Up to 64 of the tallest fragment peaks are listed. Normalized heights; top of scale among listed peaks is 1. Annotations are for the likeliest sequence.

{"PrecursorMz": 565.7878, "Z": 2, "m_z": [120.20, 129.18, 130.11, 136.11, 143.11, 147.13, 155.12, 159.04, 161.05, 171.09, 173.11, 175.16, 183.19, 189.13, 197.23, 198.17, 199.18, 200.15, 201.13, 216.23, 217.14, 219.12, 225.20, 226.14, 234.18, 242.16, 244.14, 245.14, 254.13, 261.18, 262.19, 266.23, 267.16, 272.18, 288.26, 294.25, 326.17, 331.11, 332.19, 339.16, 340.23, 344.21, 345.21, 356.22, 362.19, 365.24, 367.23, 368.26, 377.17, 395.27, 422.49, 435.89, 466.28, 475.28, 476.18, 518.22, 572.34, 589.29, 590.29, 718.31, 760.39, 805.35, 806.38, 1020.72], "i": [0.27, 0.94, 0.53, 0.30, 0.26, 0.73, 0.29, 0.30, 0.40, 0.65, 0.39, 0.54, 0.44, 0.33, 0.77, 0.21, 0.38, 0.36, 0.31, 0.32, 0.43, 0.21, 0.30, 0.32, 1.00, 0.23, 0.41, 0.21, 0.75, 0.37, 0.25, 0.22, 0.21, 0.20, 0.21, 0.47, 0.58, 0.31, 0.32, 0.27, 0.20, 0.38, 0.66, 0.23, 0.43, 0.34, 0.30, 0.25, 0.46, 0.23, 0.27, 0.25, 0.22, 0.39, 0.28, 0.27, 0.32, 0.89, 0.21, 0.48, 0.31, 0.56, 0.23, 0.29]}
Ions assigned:
147.13  y1 +K
234.18  y2 +S
362.19  y3 +Q
475.28  y4 +L
589.29  y5 +N
718.31  y6 +E
805.35  y7 +S
225.20  b2 +(-17.03)-QL
326.17  b3 +T
395.27  b4-H2O
197.23  a2
590.29  y5 isotope
806.38  y7 isotope
ID: (-17.03)-QLTSENLQSK
Assignment confidence: 99%
Modifications: ammonia loss on the N-terminus; Precursor mass error: -0.4 ppm; Matched intensity: 28%; Bond coverage: 8 of 9; Protein match: Electron transfer flavoprotein-ubiquinone oxidoreductase, mitochondrial (Etfdh, Q921G7); Position in protein: 416-425

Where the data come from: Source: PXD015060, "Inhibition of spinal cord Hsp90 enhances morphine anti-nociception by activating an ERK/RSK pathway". Sample organism: Mus musculus. Instrument of acquisition: Orbitrap Fusion Lumos. MS2 resolution: low (0.5 m/z tolerance).